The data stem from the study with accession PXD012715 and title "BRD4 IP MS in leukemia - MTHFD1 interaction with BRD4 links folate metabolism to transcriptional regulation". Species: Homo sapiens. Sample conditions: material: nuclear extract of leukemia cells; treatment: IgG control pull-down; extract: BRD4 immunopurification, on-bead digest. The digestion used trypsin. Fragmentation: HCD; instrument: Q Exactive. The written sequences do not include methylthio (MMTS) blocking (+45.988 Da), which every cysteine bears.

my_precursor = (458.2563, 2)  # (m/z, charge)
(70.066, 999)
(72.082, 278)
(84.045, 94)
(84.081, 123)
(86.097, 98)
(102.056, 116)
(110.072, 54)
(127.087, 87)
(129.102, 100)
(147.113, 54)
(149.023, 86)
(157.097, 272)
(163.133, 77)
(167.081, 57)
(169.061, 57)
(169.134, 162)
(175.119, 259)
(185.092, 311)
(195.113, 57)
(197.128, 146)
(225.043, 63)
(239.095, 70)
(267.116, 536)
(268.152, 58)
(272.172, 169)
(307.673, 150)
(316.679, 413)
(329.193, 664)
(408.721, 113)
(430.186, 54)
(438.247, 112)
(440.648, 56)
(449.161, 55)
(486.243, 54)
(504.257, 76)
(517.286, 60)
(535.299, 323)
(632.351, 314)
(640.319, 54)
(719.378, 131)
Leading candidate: VPSPPPGHK
How sure: 0.99
Runners-up: nothing close
Elemental formula: C42H66N12O11
Monoisotopic mass: 914.4974 Da
Precursor mass error: +0.7 ppm
Explained intensity: 54%
Bonds covered: 6 of 8
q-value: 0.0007
Protein: DNA topoisomerase 1 (TOP1, P11387)
Neutral mass: 914.498 Da
Fragment assignments: 70.07 is imm(P), 316.68 is y6 2+, 535.30 is y5, 185.09 is internal PS, 72.08 is imm(V), 157.10 is internal PS-CO, 169.13 is a2, 197.13 is b2, 719.38 is y7, 84.08 is imm(K-NH3), 408.72 is y8 2+, 438.25 is y4, 129.10 is y1-H2O, 268.15 is y5 2+, 195.11 is internal PP, 167.08 is internal PS-H2O, 110.07 is imm(H), 486.24 is internal PPPGH, 147.11 is y1